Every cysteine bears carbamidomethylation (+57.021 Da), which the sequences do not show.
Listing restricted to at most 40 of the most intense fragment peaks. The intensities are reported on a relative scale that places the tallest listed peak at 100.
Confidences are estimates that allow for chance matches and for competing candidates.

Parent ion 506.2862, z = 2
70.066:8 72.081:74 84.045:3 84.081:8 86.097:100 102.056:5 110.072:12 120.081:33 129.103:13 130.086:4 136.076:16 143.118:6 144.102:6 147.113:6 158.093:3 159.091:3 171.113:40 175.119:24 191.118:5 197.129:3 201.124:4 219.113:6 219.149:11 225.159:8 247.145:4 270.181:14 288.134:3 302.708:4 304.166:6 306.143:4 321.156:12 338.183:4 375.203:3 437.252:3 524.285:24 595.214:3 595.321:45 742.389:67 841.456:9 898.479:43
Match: IGVFASVYR
P(correct): 99%
Formula: C48H74N12O12; Error: +2.9 ppm; Intensity explained: 86%; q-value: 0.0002; Taxon: Caenorhabditis elegans; Stretches of unproven order: none
Peak annotations: 86.097 [immonium L/I], 72.081 [immonium V], 742.389 [y6], 595.321 [y5], 898.479 [y8], 171.113 [b2], 120.081 [immonium F], 175.119 [y1], 524.285 [y4], 136.076 [immonium Y], 270.181 [b3], 321.156 [y2-NH3], 219.149 [int. VF-CO], 841.456 [y7], 143.118 [a2], 219.113 [int. FA], 304.166 [int. GVF], 191.118 [int. FA-CO], 338.183 [y2], 247.145 [int. VF], 306.143 [int. FAS], 158.093 [y1-NH3], 437.252 [y3], 288.134 [int. FAS-H2O], 375.203 [int. GVFA]

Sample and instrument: Species listed for the study: Caenorhabditis elegans and Homo sapiens. Protease for the digest: trypsin. The mass spectrometer used was Q Exactive HF, with HCD as the fragmentation method.